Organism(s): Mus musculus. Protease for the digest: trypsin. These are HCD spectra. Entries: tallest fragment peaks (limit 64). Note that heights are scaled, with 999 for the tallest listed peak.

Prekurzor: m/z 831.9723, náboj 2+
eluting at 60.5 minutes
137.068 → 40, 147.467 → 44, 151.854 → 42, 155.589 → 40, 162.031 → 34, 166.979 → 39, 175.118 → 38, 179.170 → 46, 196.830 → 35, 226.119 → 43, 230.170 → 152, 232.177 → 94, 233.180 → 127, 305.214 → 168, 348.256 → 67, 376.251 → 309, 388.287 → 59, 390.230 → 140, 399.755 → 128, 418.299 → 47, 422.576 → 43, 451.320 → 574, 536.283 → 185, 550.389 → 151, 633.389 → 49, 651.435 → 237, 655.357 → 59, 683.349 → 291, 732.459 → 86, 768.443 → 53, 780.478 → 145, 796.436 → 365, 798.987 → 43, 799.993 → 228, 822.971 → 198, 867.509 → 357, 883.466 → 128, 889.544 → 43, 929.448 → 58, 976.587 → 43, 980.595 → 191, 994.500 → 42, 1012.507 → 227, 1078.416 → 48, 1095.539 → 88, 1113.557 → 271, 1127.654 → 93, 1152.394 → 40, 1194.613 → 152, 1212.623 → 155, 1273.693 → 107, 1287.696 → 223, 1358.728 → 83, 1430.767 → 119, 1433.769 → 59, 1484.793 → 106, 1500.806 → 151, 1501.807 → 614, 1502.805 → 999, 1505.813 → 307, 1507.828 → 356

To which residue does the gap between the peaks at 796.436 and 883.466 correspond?
The difference is 87.030, which corresponds to serine (S), residue mass 87.032.

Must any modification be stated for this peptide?
Yes - a TMTpro tag on the N-terminus, carbamidomethylation on C2 and a TMTpro tag on K9.

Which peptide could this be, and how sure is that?
(+304.21)-AC(+57.02)FLSETVK(+304.21) (0.99)

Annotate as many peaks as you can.
| m/z | ion |
|---|---|
| 305.214 | cleaved tag |
| 348.256 | a1 |
| 376.251 | b1 |
| 451.320 | y1 |
| 536.283 | b2 |
| 550.389 | y2 |
| 651.435 | y3 |
| 655.357 | a3 |
| 683.349 | b3 |
| 768.443 | a4 |
| 780.478 | y4 |
| 796.436 | b4 |
| 822.971 | prec-H2O^2 |
| 867.509 | y5 |
| 883.466 | b5 |
| 980.595 | y6 |
| 994.500 | b6-H2O |
| 1012.507 | b6 |
| 1095.539 | b7-H2O |
| 1113.557 | b7 |
| 1127.654 | y7 |
| 1194.613 | b8-H2O |
| 1212.623 | b8 |
| 1287.696 | y8 |

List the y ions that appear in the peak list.
y1, y2, y3, y4, y5, y6, y7 and y8.

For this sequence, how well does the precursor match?
Theoretical m/z 831.9727; mass error -0.4 ppm.

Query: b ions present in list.
b1, b2, b3, b4, b5, b6, b7 and b8.

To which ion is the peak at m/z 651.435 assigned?
The identity of the m/z 651.435 peak is y3: the last 3 residues (TVK), charge 1+.